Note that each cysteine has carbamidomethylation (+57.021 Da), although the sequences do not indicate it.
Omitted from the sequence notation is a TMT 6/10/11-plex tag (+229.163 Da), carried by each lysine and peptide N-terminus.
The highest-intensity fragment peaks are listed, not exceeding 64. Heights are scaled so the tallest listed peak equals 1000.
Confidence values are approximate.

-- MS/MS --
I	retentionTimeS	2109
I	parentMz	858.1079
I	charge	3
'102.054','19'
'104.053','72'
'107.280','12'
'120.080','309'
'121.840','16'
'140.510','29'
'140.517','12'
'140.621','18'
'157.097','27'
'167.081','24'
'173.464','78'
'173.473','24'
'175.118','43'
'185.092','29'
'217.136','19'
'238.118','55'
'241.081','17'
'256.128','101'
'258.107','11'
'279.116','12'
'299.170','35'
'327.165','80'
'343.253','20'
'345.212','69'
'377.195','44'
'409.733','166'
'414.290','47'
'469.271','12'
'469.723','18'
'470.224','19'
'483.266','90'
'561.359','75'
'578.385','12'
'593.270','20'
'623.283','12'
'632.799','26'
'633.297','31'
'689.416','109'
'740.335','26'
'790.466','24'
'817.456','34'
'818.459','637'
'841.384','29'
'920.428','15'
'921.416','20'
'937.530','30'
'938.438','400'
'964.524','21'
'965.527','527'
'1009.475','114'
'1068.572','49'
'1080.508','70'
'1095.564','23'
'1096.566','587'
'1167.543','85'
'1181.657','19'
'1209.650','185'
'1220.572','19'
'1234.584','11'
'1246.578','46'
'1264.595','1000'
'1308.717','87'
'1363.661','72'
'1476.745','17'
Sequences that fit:
1. LAFQEFMIVPSAAPTFSEAMR - confident
Modified residues: only the fixed ones; Formula: C115[13C]4H183N26[15N]O32S2; Share of listed intensity explained: 88%; Cleavages seen: 18 of 20; From protein: Enolase (CTHT_0067300, G0SGR6); Protein's organism: Chaetomium thermophilum
Explained peaks:
immonium E: 102.054
immonium M: 104.053
immonium F: 120.080
int. PS-CO: 157.097
int. PS-H2O: 167.081
y1: 175.118
int. PS: 185.092
int. PSA-H2O: 238.118
int. PSA: 256.128
int. QE: 258.107
int. FM: 279.116
int. PSAA: 327.165
b1: 343.253
y3: 377.195
b2: 414.290
y8²⁺: 469.723
y8²⁺ iso1: 470.224
b3: 561.359
y5: 593.270
y12²⁺: 632.799
y12²⁺ iso1: 633.297
b4: 689.416
y6: 740.335
a5: 790.466
b5: 818.459
y7: 841.384
y8-H2O: 920.428
y8-NH3: 921.416
a6: 937.530
y8: 938.438
b6: 965.527
y9: 1009.475
a7: 1068.572
y10: 1080.508
b7: 1096.566
y11: 1167.543
a8: 1181.657
b8: 1209.650
y12-H2O: 1246.578
y12: 1264.595
b9: 1308.717
y13: 1363.661
y14: 1476.745

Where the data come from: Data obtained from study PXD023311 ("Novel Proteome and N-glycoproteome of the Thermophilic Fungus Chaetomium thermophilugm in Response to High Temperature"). Sample: Thermochaetoides thermophila. Experimental condition: strain: CGMCC 3.17990; material: mycelium; medium: CCM medium; time: 3 days growth; temperature: 30, 50 and 55 °C mixed in one TMT set; fraction: 1. The peptides result from digestion with trypsin. Peptides were fragmented with HCD and the spectra were recorded on Q Exactive Plus.